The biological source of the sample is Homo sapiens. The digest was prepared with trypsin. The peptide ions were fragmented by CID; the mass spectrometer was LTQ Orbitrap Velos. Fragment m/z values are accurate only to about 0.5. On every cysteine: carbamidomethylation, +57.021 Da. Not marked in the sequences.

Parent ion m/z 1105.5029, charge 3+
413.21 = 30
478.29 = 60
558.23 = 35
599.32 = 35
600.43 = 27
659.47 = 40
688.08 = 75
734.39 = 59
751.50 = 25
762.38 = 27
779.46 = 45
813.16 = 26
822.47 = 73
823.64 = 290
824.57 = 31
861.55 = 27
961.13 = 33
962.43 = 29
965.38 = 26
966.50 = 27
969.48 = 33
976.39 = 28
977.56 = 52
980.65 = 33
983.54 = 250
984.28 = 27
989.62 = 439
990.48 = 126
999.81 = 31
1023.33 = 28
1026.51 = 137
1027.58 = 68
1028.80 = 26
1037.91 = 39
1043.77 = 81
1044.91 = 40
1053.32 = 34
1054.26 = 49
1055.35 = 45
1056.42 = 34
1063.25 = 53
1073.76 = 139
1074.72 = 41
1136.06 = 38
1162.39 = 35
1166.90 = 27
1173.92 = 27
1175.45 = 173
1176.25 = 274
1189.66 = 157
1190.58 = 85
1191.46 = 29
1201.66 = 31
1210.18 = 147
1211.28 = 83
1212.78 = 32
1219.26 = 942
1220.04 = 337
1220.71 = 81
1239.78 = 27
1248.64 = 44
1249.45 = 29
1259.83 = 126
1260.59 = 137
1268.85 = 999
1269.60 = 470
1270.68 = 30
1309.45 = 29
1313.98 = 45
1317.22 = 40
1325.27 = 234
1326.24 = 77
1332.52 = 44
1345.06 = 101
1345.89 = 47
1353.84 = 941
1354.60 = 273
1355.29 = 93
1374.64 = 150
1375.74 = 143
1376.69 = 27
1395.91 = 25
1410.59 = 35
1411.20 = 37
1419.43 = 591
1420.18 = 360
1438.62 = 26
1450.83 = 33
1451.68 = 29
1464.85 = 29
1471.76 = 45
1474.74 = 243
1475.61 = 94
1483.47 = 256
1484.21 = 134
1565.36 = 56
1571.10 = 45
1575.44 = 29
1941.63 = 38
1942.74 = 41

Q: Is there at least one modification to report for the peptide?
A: No, none.

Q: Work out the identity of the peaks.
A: y4 558.23; y6 +YT 822.47; y7 +F 969.48; y8 +G 1026.51; y9 +Y 1189.66; y11 +GK 1374.64; y13^2+ +RD 823.64; y15^2+ +CD 961.13; y16^2+ +G 989.62; y19^2+ +WGE 1175.45; y20^2+ +S 1219.26; y21^2+ +V 1268.85; y22^2+ +I 1325.27; y23^2+ +G 1353.84; y24^2+ +M 1419.43; y25^2+ +Q 1483.47; y26^3+ +Y 1043.77; b3 +WYQ 478.29; b6 +MGI 779.46; b8 +VS 965.38; y12-H2O 1471.76; y18-H2O^2+ 1073.76; y20-H2O^2+ 1210.18; y21-H2O^2+ 1259.83; b6-NH3 762.38; y23-H2O^2+ or y23-NH3^2+ 1345.06; y8 isotope 1027.58; y11 isotope 1375.74

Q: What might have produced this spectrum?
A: WYQMGIVSWGEGCDRDGKYGFYTHVFR
Probability correct: 99%

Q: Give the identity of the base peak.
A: The signal at m/z 1268.85 corresponds to y21^2+, namely the last 21 residues (VSWGEGCDRDGKYGFYTHVFR), charge 2+.

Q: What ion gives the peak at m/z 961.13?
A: At m/z 961.13: y15^2+, corresponding to the last 15 residues (CDRDGKYGFYTHVFR), charge 2+.

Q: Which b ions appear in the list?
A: b3, b6 and b8.